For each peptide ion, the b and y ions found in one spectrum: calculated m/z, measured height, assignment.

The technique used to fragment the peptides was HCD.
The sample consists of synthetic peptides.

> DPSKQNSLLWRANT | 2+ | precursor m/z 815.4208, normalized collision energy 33
```text
120.066,1 = y1
213.087,22 = b2
234.108,1 = y2
300.119,23 = b3
305.146,1 = y3
428.214,15 = b4
461.247,32 = y4
556.273,15 = b5
601.817,1 = y10(2+)
647.326,41 = y5
663.352,5 = b11(2+)
665.865,30 = y11(2+)
670.315,5 = b6
698.870,12 = b12(2+)
709.381,19 = y12(2+)
755.892,6 = b13(2+)
757.348,2 = b7
757.907,100 = y13(2+)
760.410,40 = y6
870.432,3 = b8
873.494,22 = y7
960.526,31 = y8
983.516,4 = b9
1074.569,63 = y9
1169.595,3 = b10
1202.628,69 = y10
1330.723,6 = y11
1417.755,5 = y12
```

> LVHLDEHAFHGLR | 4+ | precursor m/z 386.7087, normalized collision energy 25
```text
175.119,4 = y1
213.160,5 = b2
241.645,9 = y4(2+)
279.821,6 = y7(3+)
288.203,2 = y2
289.668,1 = b5(2+)
315.180,5 = y5(2+)
322.835,12 = y8(3+)
345.224,20 = y3
350.219,5 = b3
350.698,11 = y6(2+)
354.190,1 = b6(2+)
361.177,2 = y9(3+)
398.872,8 = y10(3+)
400.537,1 = b10(3+)
419.228,9 = y7(2+)
422.719,2 = b7(2+)
444.558,100 = y11(3+)
458.238,1 = b8(2+)
477.581,18 = y12(3+)
482.283,13 = y4
483.749,8 = y8(2+)
541.262,15 = y9(2+)
578.330,6 = b5
597.804,21 = y10(2+)
629.352,11 = y5
666.334,1 = y11(2+)
700.389,8 = y6
707.372,1 = b6
837.448,1 = y7
```

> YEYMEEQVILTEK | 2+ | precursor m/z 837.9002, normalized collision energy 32
```text
147.113,9 = y1
276.155,8 = y2
293.113,100 = b2
377.203,28 = y3
456.177,28 = b3
490.287,33 = y4
587.217,1 = b4
603.371,25 = y5
610.316,1 = y10(2+)
691.847,1 = y11(2+)
702.440,12 = y6
716.260,1 = b5
830.498,10 = y7
845.302,1 = b6
959.541,19 = y8
973.361,1 = b7
1072.429,2 = b8
1088.583,31 = y9
1185.513,1 = b9
1219.624,20 = y10
1382.687,18 = y11
1511.730,2 = y12
```

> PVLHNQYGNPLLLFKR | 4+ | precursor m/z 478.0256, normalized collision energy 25
```text
175.119,3 = y1
197.128,4 = b2
224.139,1 = b4(2+)
225.645,1 = y3(2+)
281.161,6 = b5(2+)
282.187,6 = y4(2+)
296.201,1 = y7(3+)
303.214,2 = y2
338.729,6 = y5(2+)
345.190,11 = b6(2+)
426.722,3 = b7(2+)
443.797,12 = y7(2+)
447.271,5 = b4
450.282,21 = y3
455.233,2 = b8(2+)
488.277,1 = y12(3+)
500.819,2 = y8(2+)
512.254,100 = b9(2+)
529.329,18 = y9(2+)
533.963,4 = y13(3+)
560.780,17 = b10(2+)
563.366,37 = y4
571.658,20 = y14(3+)
604.681,16 = y15(3+)
610.861,19 = y10(2+)
617.322,8 = b11(2+)
673.864,1 = b12(2+)
674.890,4 = y11(2+)
676.450,53 = y5
689.373,3 = b6
731.912,4 = y12(2+)
789.535,1 = y6
886.587,3 = y7
909.458,2 = b8
1023.501,6 = b9
```

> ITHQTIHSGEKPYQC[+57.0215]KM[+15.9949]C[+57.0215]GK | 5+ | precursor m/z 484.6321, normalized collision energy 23
```text
215.139,72 = b2
352.198,13 = b3
364.165,13 = y3
396.505,70 = y9(3+)
416.227,28 = b7(2+)
482.218,23 = y11(3+)
501.225,15 = y12(3+)
530.235,81 = y13(3+)
575.922,100 = y14(3+)
594.254,39 = y9(2+)
616.823,24 = b11(2+)
647.299,14 = y16(3+)
```

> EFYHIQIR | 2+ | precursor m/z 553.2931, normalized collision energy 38
```text
175.119,26 = y1
277.118,18 = b2
288.203,9 = y2
333.706,83 = y5(2+)
415.238,17 = y6(2+)
416.262,50 = y3
440.182,1 = b3
488.772,4 = y7(2+)
529.346,100 = y4
577.241,5 = b4
666.405,79 = y5
690.325,2 = b5
818.383,1 = b6
829.468,45 = y6
976.536,3 = y7
```

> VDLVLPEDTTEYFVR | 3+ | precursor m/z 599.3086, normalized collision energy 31
```text
175.119,29 = y1
215.103,48 = b2
274.187,3 = y2
328.187,100 = b3
421.256,8 = y3
427.255,17 = b4
540.339,6 = b5
584.319,22 = y4
628.793,10 = y10(2+)
685.335,2 = y11(2+)
713.362,7 = y5
814.409,12 = y6
881.461,2 = b8
915.457,6 = y7
1030.484,8 = y8
1159.527,5 = y9
1256.579,9 = y10
```

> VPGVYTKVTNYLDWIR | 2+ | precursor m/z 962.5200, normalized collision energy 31
```text
175.119,27 = y1
197.128,17 = b2
254.150,100 = b3
288.203,8 = y2
353.218,44 = b4
474.282,79 = y3
516.282,24 = b5
589.309,15 = y4
590.311,5 = y9(2+)
617.329,8 = b6
654.359,8 = y10(2+)
702.393,12 = y5
704.883,10 = y11(2+)
725.882,2 = b13(2+)
745.424,36 = b7
786.414,17 = y12(2+)
818.922,2 = b14(2+)
835.949,6 = y13(2+)
844.493,18 = b8
864.459,14 = y14(2+)
865.457,20 = y6
912.986,97 = y15(2+)
945.540,11 = b9
979.500,22 = y7
1059.583,2 = b10
1080.547,71 = y8
1179.616,64 = y9
1222.647,2 = b11
1307.711,32 = y10
1335.731,2 = b12
1408.758,40 = y11
1450.758,6 = b13
1571.822,28 = y12
1727.911,9 = y14
1824.964,2 = y15
```

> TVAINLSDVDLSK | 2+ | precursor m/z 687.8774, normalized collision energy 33
```text
147.113,18 = y1
201.123,100 = b2
234.145,11 = y2
272.160,88 = b3
347.229,13 = y3
385.245,4 = b4
462.256,17 = y4
499.287,6 = b5
561.324,15 = y5
676.351,15 = y6
763.383,56 = y7
876.467,29 = y8
990.510,67 = y9
1103.594,21 = y10
1174.631,43 = y11
```